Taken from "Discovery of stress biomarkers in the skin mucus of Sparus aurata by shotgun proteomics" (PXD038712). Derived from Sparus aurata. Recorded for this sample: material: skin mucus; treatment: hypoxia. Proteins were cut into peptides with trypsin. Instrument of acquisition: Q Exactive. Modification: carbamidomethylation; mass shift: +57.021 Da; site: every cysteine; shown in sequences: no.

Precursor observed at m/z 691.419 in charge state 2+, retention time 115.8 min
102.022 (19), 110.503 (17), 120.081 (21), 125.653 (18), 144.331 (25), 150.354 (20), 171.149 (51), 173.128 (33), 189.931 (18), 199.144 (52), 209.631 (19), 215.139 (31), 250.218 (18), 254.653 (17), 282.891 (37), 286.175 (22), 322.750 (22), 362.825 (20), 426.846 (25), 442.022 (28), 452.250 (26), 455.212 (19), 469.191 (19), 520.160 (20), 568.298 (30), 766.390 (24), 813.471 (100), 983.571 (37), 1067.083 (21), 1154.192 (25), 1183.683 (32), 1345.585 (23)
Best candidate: VVSIGIPVEELVK (90%)
Mods: none; Chemical formula: C64H112N14O19; Theoretical neutral mass: 1380.8228 Da; Intensity explained: 39%; Backbone bonds with an ion: 4 of 12; Organism: Sparus aurata
Annotated peaks: {"y7": 813.471, "b2": 199.144, "a2": 171.149, "y9": 983.571, "y11": 1183.683, "int(PVEEL)": 568.298, "b3": 286.175, "int(PVEE)": 455.212}